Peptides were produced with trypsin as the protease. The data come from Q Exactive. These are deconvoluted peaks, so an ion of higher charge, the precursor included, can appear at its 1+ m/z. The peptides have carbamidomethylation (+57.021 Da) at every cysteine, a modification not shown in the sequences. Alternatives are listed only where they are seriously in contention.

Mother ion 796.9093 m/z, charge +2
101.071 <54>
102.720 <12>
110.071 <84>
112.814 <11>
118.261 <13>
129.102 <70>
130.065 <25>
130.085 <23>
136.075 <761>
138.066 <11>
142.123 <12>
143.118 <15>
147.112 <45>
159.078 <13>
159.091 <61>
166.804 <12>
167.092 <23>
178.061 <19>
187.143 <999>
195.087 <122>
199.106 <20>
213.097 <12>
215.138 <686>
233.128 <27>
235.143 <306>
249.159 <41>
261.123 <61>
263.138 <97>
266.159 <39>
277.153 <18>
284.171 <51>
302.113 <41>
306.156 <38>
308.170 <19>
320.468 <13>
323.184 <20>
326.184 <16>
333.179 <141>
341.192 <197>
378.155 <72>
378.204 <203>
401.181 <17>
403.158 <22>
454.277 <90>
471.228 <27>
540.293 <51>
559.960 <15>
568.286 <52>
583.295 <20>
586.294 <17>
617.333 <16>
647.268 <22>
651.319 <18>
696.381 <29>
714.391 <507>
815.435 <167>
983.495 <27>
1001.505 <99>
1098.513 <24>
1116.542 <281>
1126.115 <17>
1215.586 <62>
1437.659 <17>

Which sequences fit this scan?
{"TLYVDWTPYIGHK": "99%"}

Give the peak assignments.
a2 at 187.14, immonium Y at 136.08, b2 at 215.14, y6 at 714.39, internal YV-CO at 235.14, y9 at 1116.54, b3 at 378.20, y3 at 341.19, y7 at 815.44, internal GH at 195.09, y8 at 1001.51, internal YV at 263.14, y4 at 454.28, immonium H at 110.07, y1-H2O at 129.10, internal PY at 261.12, immonium W at 159.09, internal PYIGH at 568.29, y2 at 284.17, y1 at 147.11, internal DW at 302.11, internal LY-CO at 249.16, y2-H2O at 266.16, y8-H2O at 983.50, internal PY-CO at 233.13, y1-NH3 at 130.09, internal GH-CO at 167.09, internal DWT at 403.16, internal TP at 199.11, y3-H2O at 323.18, internal IGH at 308.17, internal LY at 277.15, internal VDW at 401.18, y5 at 617.33